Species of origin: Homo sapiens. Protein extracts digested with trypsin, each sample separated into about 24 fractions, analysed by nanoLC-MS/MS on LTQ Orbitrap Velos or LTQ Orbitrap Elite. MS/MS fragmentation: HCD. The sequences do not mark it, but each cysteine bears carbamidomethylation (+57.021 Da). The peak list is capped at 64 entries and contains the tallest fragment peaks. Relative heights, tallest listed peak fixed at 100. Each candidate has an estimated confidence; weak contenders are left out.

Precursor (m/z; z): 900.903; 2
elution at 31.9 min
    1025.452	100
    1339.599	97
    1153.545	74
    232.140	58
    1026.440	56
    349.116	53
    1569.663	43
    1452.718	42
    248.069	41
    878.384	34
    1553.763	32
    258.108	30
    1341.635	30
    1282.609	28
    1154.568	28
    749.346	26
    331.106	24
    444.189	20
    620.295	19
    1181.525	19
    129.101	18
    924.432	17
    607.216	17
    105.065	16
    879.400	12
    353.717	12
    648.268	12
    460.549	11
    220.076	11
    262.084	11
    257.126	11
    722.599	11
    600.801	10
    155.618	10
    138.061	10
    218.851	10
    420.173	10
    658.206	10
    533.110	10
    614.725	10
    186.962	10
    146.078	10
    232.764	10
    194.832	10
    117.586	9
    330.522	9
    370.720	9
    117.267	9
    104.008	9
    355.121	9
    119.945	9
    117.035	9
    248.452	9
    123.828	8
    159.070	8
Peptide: SCTLGEKFEETTADGR
Match probability: 0.99
Theoretical neutral mass: 1799.7996 Da
Backbone bonds with an ion: 10 of 15
Source protein: Fatty acid-binding protein 5 (FABP5, Q01469)
Position in protein: 66-81
Neutral mass: 1799.791 Da
Residues the ladder does not order: S1-C2, T11-D14, G15-R16
Fragment matches:
1025.452  y9
1339.599  y12
1153.545  y10
232.140  y2
349.116  b3
1569.663  b14
1452.718  y13
248.069  b2
878.384  y8
1553.763  y14
1282.609  y11
749.346  y7
331.106  b3-18
444.189  b4-18
620.295  y6
1181.525  b10
648.268  b6
220.076  a2
262.084  int. CT